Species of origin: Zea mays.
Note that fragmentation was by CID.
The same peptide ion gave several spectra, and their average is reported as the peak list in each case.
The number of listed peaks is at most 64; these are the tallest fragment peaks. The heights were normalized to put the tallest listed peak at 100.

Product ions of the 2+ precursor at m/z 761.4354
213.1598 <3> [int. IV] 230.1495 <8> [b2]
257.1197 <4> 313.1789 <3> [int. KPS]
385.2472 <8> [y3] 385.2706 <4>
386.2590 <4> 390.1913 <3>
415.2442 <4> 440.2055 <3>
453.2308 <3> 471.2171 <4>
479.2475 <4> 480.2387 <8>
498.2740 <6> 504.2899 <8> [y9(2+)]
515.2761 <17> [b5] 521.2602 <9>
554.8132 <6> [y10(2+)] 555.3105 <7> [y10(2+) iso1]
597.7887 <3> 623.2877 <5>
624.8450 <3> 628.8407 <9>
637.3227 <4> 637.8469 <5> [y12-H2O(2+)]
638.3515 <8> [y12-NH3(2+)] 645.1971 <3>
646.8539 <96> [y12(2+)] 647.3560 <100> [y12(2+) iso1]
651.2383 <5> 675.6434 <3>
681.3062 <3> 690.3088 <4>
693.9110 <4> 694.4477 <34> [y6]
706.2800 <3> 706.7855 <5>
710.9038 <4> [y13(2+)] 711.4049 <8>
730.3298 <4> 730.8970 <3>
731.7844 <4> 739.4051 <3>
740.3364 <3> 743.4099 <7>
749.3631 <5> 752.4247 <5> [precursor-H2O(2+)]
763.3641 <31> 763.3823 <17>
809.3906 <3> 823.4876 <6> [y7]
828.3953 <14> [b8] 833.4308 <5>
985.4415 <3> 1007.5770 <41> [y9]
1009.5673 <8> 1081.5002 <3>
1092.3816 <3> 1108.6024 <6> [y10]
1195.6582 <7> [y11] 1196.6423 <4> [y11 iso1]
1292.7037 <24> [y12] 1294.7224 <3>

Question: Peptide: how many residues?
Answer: The peptide has 14 residues.

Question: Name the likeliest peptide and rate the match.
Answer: TKPSTPSEPIVPIR - very strong

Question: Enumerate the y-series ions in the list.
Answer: y3, y6, y7, y9, y10, y11, y12 and y13.

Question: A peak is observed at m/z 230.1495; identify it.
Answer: The peak at m/z 230.1495 comes from b2, that is, the first 2 residues (TK), charge 1+.

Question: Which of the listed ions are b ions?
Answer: b2, b5 and b8.